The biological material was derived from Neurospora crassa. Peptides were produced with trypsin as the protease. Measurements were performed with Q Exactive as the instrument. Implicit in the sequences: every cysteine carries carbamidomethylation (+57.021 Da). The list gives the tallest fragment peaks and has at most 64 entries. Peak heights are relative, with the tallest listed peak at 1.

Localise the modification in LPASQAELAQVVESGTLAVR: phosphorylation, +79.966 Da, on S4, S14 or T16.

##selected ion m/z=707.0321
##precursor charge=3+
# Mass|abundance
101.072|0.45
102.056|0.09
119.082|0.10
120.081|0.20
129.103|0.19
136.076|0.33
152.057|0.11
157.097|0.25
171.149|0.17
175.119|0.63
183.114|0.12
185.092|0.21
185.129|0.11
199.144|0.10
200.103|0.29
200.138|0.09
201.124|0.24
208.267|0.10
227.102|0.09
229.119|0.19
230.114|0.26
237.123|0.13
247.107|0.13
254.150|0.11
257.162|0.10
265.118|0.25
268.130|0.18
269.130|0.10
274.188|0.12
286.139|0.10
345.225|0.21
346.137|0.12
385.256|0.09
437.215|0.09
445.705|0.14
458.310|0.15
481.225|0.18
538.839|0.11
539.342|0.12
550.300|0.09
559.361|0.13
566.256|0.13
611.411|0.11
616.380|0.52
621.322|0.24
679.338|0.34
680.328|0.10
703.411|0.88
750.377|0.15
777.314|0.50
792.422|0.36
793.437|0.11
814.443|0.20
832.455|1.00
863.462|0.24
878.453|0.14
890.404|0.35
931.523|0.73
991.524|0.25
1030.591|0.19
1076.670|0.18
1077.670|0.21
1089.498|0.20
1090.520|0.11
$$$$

LPAS[+79.9663]QAELAQVVESGTLAVR, with S4 as the site. Supporting ion data: y7 at 703.411, y8 at 832.455 and y9 at 931.523. Fit: S4, not S14. S4 fits y7 at 703.411, y8 at 832.455 and y9 at 931.523; the alternative, T16, fails to.

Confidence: 98%
Explained peaks: 101.072 is imm(Q), 102.056 is imm(E), 171.149 is int(VV-CO), 175.119 is y1, 185.129 is int(LA), 199.144 is int(VV), 200.103 is int(QA), 201.124 is int(VE-CO), 229.119 is int(VE), 257.162 is y2-NH3, 274.188 is y2, 345.225 is y3, 458.310 is y4, 550.300 is b6-H3PO4, 559.361 is y5, 616.380 is y6, 679.338 is b7-H3PO4, 703.411 is y7, 777.314 is b7, 792.422 is b8-H3PO4, 814.443 is y8-H2O, 832.455 is y8, 863.462 is b9-H3PO4, 890.404 is b8, 931.523 is y9, 991.524 is b10-H3PO4, 1030.591 is y10, 1089.498 is b10